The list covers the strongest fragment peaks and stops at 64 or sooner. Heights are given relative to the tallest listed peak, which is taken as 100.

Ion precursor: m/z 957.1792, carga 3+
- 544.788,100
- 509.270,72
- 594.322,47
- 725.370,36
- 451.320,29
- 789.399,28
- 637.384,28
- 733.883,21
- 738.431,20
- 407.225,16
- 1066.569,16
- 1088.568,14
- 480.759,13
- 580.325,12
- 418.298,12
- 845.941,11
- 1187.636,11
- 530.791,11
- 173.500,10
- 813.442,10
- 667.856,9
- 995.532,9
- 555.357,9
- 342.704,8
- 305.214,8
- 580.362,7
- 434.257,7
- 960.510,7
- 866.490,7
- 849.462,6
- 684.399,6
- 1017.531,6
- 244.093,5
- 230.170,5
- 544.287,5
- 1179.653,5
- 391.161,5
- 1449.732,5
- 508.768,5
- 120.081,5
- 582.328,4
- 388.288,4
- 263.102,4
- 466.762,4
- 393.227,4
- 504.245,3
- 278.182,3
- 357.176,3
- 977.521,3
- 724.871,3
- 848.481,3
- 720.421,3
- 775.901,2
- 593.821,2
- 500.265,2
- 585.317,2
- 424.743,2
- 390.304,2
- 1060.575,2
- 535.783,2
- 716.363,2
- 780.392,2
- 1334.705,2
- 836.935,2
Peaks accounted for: 451.320 -> y1 +K(tmtpro) | 580.362 -> y2 +E | 637.384 -> y3 +G | 738.431 -> y4 +T | 866.490 -> y5 +Q | 995.532 -> y6 +E | 1066.569 -> y7 +A | 1179.653 -> y8 +I | 418.298 -> b1 +(tmtpro)-I | 555.357 -> b2 +H | 278.182 -> b2^2 | 684.399 -> b3 +E | 342.704 -> b3^2 | 813.442 -> b4 +E | 407.225 -> b4^2 | 960.510 -> b5 +F | 480.759 -> b5^2 | 1017.531 -> b6 +G | 509.270 -> b6^2 | 1088.568 -> b7 +A | 544.788 -> b7^2 | 1187.636 -> b8 +V | 594.322 -> b8^2 | 1334.705 -> b9 +F | 667.856 -> b9^2 | 1449.732 -> b10 +D | 725.370 -> b10^2 | 789.399 -> b11^2 +Q | 845.941 -> b12^2 +L | 720.421 -> y4-H2O | 848.481 -> y5-H2O | 849.462 -> y5-NH3 | 424.743 -> y5-H2O^2 | 977.521 -> y6-H2O | 500.265 -> b6-H2O^2 | 535.783 -> b7-H2O^2 | 585.317 -> b8-H2O^2 | 716.363 -> b10-H2O^2 | 780.392 -> b11-H2O^2 | 836.935 -> b12-H2O^2 | 390.304 -> a1 | 1060.575 -> a7 | 244.093 -> DQ internal | 263.102 -> FD internal | 357.176 -> DQL internal | 391.161 -> FDQ internal | 504.245 -> FDQL internal | 120.081 -> imm F | 305.214 -> whole tag
Ranked matches:
#1 (tmtpro)-IHEEFGAVFDQLIAEQTGEK(tmtpro) (99%)
Molecular formula: C117[13C]14H203N27[15N]4O40
Explained intensity: 86%
Bond coverage: 19 of 19
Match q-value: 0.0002
From protein: TIAM Rac1 associated GEF 1 (Tiam1, A0ABK0LCY7)
Observed mass: 2868.516 Da

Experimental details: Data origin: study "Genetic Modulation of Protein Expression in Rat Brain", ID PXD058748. The sample comes from Rattus norvegicus. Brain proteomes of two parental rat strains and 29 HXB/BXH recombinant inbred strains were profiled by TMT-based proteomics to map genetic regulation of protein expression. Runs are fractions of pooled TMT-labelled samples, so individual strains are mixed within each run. The protein sample was treated with trypsin for digestion. These are HCD spectra acquired on Orbitrap Fusion.